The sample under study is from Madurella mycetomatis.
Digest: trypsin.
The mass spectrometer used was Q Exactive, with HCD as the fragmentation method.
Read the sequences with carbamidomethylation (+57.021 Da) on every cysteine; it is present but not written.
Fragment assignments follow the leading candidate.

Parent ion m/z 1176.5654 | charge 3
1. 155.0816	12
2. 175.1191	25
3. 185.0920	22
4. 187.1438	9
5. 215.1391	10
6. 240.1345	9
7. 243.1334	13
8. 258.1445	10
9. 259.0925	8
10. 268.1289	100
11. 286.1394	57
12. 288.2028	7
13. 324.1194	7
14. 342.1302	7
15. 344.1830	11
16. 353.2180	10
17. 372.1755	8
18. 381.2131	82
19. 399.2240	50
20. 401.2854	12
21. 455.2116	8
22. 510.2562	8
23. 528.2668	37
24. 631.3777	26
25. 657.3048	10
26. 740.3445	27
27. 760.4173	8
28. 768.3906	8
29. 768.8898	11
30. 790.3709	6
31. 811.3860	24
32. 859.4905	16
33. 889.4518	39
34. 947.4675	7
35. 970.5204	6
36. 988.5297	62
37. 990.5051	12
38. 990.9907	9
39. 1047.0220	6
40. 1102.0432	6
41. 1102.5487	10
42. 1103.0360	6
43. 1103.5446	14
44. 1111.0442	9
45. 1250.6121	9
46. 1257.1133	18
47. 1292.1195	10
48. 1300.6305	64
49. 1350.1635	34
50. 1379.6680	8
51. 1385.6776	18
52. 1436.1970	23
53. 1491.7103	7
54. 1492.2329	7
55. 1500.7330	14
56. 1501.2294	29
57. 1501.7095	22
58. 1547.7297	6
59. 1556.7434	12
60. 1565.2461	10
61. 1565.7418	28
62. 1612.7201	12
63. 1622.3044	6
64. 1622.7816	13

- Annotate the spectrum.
  175.1191	y(1)
185.0920	b(2)
187.1438	internal TL-CO
215.1391	internal TL
243.1334	internal LE
258.1445	a(3)
259.0925	internal EE
268.1289	b(3)-H2O
286.1394	b(3)
288.2028	y(2)
344.1830	internal TLE
372.1755	internal LEE
381.2131	b(4)-H2O
399.2240	b(4)
401.2854	y(3)
510.2562	b(5)-H2O
528.2668	b(5)
631.3777	y(5)
657.3048	b(6)
740.3445	b(7)-H2O
760.4173	y(6)
768.3906	y(12)^2
768.8898	y(12)^2 iso1
811.3860	b(8)-H2O
859.4905	y(7)
889.4518	y(14)^2
970.5204	y(8)-H2O
988.5297	y(8)
1047.0220	y(17)^2
1102.0432	y(18)-H2O^2
1102.5487	y(18)-NH3^2
1103.5446	y(9)
1111.0442	y(18)^2
1250.6121	y(10)
1257.1133	y(20)^2
1292.1195	y(21)-NH3^2
1300.6305	y(21)^2
1350.1635	y(22)^2
1379.6680	y(11)
1385.6776	y(23)^2
1436.1970	y(24)^2
1491.7103	y(25)-H2O^2
1500.7330	y(25)^2
1501.2294	y(25)^2 iso1
1556.7434	y(26)-NH3^2
1565.2461	y(26)^2
1565.7418	y(26)^2 iso1

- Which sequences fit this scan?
  [+42.0106]-AATLEETAVSYEQLSDLEREFDEVETEIIR 99%

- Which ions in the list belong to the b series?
  b2, b3, b4, b5 and b6.

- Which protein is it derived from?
  Protein SET (MMYC01_204204, A0A175W2Y5), residues 2 to 31 (not unique: other genes encoding it, 1).

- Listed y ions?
  y1, y2, y3, y5, y6, y7, y8, y9, y10, y11, y12, y14, y17, y18, y20, y21, y22, y23, y24, y25 and y26.